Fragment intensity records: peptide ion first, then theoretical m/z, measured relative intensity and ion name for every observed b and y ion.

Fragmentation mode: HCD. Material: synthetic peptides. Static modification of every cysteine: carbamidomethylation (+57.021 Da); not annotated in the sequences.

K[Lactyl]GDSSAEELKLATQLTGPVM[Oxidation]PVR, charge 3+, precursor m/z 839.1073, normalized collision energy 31
175.119	999 [y1]
186.124	19 [y3^2]
187.090	234 [b3^2]
258.145	218 [b2]
274.122	56 [b5^2]
309.176	36 [y5^2]
357.702	103 [y6^2]
371.240	256 [y3]
495.225	81 [b9^2]
518.276	123 [y4]
559.272	434 [b10^2]
615.814	219 [b11^2]
701.857	135 [b13^2]
714.397	280 [y6]
771.418	397 [y7]
822.428	636 [b15^2]
872.466	552 [y8]
985.550	352 [y9]
989.442	26 [b9]
1113.609	183 [y10]
1117.537	671 [b10]
1214.656	226 [y11]
1285.693	109 [y12]
1301.658	141 [b12]
1402.706	42 [b13]
1744.896	52 [b16]

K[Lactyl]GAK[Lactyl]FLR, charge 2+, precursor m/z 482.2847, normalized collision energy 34
175.119	300 [y1]
258.145	4 [b2]
288.203	135 [y2]
318.197	8 [y4^2]
329.182	199 [b3]
382.227	11 [y6^2]
435.271	342 [y3]
529.298	108 [b4]
635.388	999 [y4]
676.366	20 [b5]
763.446	625 [y6]
789.451	4 [b6]

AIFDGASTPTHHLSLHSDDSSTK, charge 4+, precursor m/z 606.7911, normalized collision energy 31
147.113	399 [y1]
168.100	10 [y3^2]
185.128	613 [b2]
248.160	139 [y2]
332.197	14 [b3]
335.193	7 [y3]
422.225	307 [y4]
438.688	79 [y8^2]
447.224	74 [b4]
450.226	18 [b13^3]
504.245	51 [b5]
538.746	111 [y10^2]
554.601	89 [y15^3]
595.288	90 [y11^2]
617.294	33 [y17^3]
618.294	25 [b12^2]
640.973	46 [y18^3]
659.980	240 [y19^3]
663.818	177 [y12^2]
697.324	999 [b20^3]
698.323	254 [y20^3]
732.347	52 [y13^2]
739.310	141 [y7]
747.345	156 [y21^3]
782.871	36 [y14^2]
831.398	906 [y15^2]
881.921	68 [y16^2]
925.437	564 [y17^2]
961.463	71 [b10]
989.453	276 [y9]
989.467	276 [y19^2]
1046.980	148 [y20^2]
1076.485	94 [y10]
1189.570	30 [y11]
1326.628	78 [y12]

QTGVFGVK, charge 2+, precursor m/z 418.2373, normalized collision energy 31
147.113	760 [y1]
225.639	17 [y4^2]
230.114	105 [b2]
246.181	133 [y2]
275.173	24 [y5^2]
303.203	462 [y3]
354.208	44 [y7^2]
450.271	999 [y4]
549.340	122 [y5]
606.361	710 [y6]
707.409	145 [y7]

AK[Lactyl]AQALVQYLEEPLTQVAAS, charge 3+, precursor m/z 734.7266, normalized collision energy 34
106.050	116 [y1]
177.087	268 [y2]
248.124	80 [y3]
272.160	389 [b2]
328.192	196 [b6^2]
343.198	288 [b3]
377.727	270 [b7^2]
441.756	48 [b8^2]
471.256	219 [b4]
523.287	223 [b9^2]
542.293	557 [b5]
644.351	54 [b11^2]
655.377	999 [b6]
754.446	477 [b7]
786.436	100 [y8]
882.504	535 [b8]
1045.568	271 [b9]

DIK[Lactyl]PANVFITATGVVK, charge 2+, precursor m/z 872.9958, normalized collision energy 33
147.113	77 [y1]
229.118	115 [b2]
246.181	53 [y2]
345.250	18 [y3]
402.271	72 [y4]
429.234	297 [b3]
503.319	84 [y5]
574.356	97 [y6]
658.882	46 [y13^2]
672.364	30 [b12^2]
675.404	216 [y7]
758.940	92 [y14^2]
788.488	151 [y8]
810.436	19 [b7]
935.556	381 [y9]
1034.625	115 [y10]
1148.667	127 [y11]
1171.636	14 [b10]
1219.704	100 [y12]
1316.757	999 [y13]
1516.873	28 [y14]

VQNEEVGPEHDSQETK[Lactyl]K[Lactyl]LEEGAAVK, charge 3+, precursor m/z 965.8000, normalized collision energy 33
147.113	615 [y1]
228.134	999 [b2]
246.181	334 [y2]
317.218	321 [y3]
342.177	494 [b3]
445.277	794 [y5]
574.320	509 [y6]
703.362	791 [y7]
816.446	732 [y8]
1016.562	361 [y9]
1099.035	519 [y19^2]
1334.633	360 [y23^2]

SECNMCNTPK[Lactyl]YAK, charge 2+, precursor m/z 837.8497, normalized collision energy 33
147.113	191 [y1]
217.082	287 [b2]
218.150	323 [y2]
381.213	439 [y3]
581.329	110 [y4]
678.382	999 [y5]
779.430	272 [y6]
893.473	267 [y7]